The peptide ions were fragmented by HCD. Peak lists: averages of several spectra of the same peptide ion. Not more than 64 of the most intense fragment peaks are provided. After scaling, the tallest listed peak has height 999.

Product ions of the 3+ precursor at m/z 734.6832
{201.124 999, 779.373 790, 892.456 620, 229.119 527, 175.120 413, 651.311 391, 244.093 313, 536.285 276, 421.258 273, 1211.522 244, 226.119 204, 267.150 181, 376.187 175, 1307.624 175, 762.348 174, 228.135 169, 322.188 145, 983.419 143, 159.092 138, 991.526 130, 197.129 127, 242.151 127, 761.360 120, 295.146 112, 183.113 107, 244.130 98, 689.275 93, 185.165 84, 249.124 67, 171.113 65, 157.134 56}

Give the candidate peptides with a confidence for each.
DLFFEDKSNDVIQDDVFR
Conf.: high

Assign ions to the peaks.
y1 175.120; a2 201.124; b2 229.119; internal-IQ 242.151; internal-QD 244.093; internal-DK 244.130; internal-FF-CO 267.150; internal-FF 295.146; y2 322.188; b3 376.187; y3 421.258; y4 536.285; y5 651.311; y6-H2O 761.360; y6-NH3 762.348; y6 779.373; y7 892.456; y8 991.526; b10 1211.522; y11 1307.624